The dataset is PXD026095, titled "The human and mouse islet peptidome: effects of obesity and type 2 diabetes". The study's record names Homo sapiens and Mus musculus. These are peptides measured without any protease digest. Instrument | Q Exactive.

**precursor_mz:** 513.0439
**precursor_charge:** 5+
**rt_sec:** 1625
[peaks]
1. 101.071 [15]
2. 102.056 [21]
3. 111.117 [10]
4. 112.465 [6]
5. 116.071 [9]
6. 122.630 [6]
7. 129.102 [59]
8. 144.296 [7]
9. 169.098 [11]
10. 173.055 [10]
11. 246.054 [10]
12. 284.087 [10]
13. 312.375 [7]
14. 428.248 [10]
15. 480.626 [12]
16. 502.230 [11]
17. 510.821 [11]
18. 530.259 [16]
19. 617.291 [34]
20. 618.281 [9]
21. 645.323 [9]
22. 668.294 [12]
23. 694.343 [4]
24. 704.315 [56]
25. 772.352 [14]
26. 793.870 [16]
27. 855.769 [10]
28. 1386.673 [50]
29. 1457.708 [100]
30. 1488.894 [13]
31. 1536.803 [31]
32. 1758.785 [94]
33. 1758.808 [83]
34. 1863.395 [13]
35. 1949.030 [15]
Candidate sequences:
1. NTPRKEDRSASSGAEGDVSSEREP | 0.90
Modifications: none
Chemical formula: C100H165N35O44
Monoisotopic mass: 2560.1750 Da
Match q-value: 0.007
Protein: D-aminoacyl-tRNA deacylase 1 (DTD1, Q8TEA8)
Location: 186-209
Taxon: Homo sapiens
Measured neutral mass: 2560.183 Da
Order taken from the database: N1-G13, G16-D17, E21-E23
Peak identities:
102.056 → imm. E
116.071 → y(1)
173.055 → int(GD)
502.230 → int(SERE)
530.259 → y(4)
617.291 → y(5)
704.315 → y(6)
793.870 → b(15)²⁺
1386.673 → b(13)
1457.708 → b(14)
1758.808 → b(17)